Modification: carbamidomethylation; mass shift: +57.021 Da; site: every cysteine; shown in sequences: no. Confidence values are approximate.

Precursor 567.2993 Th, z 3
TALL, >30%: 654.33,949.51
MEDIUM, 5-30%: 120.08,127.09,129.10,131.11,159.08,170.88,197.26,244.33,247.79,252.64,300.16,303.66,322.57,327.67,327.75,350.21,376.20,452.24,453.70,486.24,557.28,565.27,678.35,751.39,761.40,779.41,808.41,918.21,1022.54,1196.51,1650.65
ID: DALQHITIGPPAHSRS - high
Modified residues: none | Chemical formula: C73H118N24O23 | Theoretical neutral mass: 1698.8802 Da | Error: -2.4 ppm | Intensity explained: 67% | Bonds covered: 9 of 15 | Protein's organism: Trichoplusia ni | Observed mass: 1698.876 Da | Stretches of unproven order: D1-L3, Q4-H5, H13-S16
Fragment assignments: [(486.24, "y4"), (557.28, "y5 +A"), (654.33, "y6 +P"), (327.67, "y6^2"), (751.39, "y7 +P"), (376.20, "y7^2"), (808.41, "y8 +G"), (1022.54, "y10 +TI"), (300.16, "b3 +DAL"), (565.27, "b5 +QH"), (678.35, "b6 +I"), (779.41, "b7 +T"), (949.51, "b9 +IG"), (761.40, "b7-H2O"), (159.08, "a2"), (452.24, "internal AHSR")]

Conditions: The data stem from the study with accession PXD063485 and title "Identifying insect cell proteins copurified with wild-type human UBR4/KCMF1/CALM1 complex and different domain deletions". Species of origin: Trichoplusia ni. Conditions of this sample: strain: High Five cells; material: purified recombinant human UBR4/KCMF1/CALM1 complex with copurified insect proteins; extract: HisTrap affinity and size-exclusion purification. Proteins were proteolysed with Asp-N. MS/MS on Orbitrap Exploris 480, fragmentation by HCD.